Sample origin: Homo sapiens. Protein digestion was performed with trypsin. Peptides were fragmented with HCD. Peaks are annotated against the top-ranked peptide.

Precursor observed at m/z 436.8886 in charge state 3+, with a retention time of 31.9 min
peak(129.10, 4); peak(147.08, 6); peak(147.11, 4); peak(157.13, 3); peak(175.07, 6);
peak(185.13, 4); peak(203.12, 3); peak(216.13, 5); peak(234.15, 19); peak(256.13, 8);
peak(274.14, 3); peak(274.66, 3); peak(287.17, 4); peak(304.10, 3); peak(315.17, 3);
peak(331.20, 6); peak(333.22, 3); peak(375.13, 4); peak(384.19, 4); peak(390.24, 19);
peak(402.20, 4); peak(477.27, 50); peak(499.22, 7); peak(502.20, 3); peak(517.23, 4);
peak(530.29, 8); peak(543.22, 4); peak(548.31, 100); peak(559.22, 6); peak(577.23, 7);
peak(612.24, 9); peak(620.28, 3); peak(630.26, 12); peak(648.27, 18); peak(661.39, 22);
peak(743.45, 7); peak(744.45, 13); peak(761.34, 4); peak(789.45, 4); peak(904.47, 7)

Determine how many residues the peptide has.
Length: 14 residues.

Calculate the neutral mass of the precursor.
Mass (neutral) 1307.644 Da, computed as (m/z − 1.00728) × 3.

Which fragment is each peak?
129.10 y1-18
147.08 a2
147.11 y1
157.13 internal-AI-28
175.07 b2
185.13 internal-AI
216.13 y2-18
234.15 y2
256.13 b3-18
274.14 b3
274.66 y6^2+
304.10 internal-MDG
315.17 internal-ASGV
331.20 y7^2+
333.22 y3
375.13 internal-MDGA
390.24 y4
477.27 y5
502.20 b5-18
530.29 y6-18
548.31 y6
559.22 b6-18
577.23 b6
630.26 b7-18
648.27 b7
661.39 y7
789.45 y9
904.47 y10

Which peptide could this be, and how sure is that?
SSVMDGAIASGVSK
Probability: 0.99

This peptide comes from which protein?
WD repeat-containing protein 20 (WDR20, Q8TBZ3), residues 447 to 460.

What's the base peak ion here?
The peak at m/z 548.31 is y6: the last 6 residues (ASGVSK), charge 1+.

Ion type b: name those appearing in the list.
b2, b3, b6 and b7.